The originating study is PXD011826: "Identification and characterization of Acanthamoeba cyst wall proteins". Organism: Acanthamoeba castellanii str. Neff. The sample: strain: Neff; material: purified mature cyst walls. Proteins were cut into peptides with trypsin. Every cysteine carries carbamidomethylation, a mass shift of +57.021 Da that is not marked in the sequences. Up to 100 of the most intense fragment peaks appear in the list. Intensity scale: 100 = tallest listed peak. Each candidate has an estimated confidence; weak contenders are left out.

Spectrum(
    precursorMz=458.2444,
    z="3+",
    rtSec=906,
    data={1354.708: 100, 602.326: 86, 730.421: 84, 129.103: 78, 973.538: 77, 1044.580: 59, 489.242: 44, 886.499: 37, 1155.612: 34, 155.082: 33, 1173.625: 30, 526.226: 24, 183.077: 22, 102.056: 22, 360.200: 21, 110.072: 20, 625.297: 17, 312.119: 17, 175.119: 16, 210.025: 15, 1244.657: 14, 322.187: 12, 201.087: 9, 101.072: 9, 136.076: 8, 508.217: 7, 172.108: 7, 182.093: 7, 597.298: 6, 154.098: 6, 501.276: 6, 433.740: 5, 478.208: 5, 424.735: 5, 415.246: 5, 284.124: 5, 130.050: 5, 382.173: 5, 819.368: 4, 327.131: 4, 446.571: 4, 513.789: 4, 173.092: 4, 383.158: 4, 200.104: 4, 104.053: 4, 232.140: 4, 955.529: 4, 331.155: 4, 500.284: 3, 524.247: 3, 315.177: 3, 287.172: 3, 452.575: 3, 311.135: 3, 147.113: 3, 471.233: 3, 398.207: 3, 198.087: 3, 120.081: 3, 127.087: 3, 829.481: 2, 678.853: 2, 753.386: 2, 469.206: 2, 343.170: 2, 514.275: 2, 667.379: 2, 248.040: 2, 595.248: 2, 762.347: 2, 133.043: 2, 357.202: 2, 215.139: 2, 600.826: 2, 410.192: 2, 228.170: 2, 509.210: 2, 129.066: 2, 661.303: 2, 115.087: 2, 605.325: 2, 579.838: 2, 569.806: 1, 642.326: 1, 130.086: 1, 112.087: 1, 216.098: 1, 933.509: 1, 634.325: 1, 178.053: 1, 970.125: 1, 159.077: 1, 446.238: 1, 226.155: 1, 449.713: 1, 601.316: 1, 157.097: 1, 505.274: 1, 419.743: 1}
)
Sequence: QAEASGVKLEQGR, probability 99%
Elemental formula: C56H97N19O21
Monoisotopic mass: 1371.7106 Da
Matched intensity: 67%
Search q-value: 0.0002
From protein: Uncharacterized protein (ACA1_163980, L8GQY1)
Location: 116-128
Order not fixed by the main ion series: S5-G6
Peaks accounted for:
  101.072 a1
  102.056 immonium E
  112.087 immonium R-NH3
  129.103 GV-CO internal
  157.097 GV internal
  159.077 AS internal
  172.108 a2
  173.092 AE-CO internal
  175.119 y1
  182.093 b2-H2O
  183.077 b2-NH3
  198.087 ASG-H2O internal
  200.104 b2
  201.087 AE internal
  216.098 ASG internal
  228.170 VK internal
  232.140 y2
  311.135 b3-H2O
  312.119 b3-NH3
  343.170 y3-NH3
  357.202 y6-NH3^2
  360.200 y3
  382.173 b4-H2O
  383.158 b4-NH3
  415.246 y7^2
  433.740 b9-H2O^2
  469.206 b5-H2O
  471.233 y4-H2O
  489.242 y4
  513.789 y10-H2O^2
  514.275 y10-NH3^2
  526.226 b6-H2O
  602.326 y5
  625.297 b7-H2O
  730.421 y6
  753.386 b8-H2O
  829.481 y7
  955.529 y9-H2O
  973.538 y9
  1044.580 y10
  1155.612 y11-H2O
  1173.625 y11
  1244.657 y12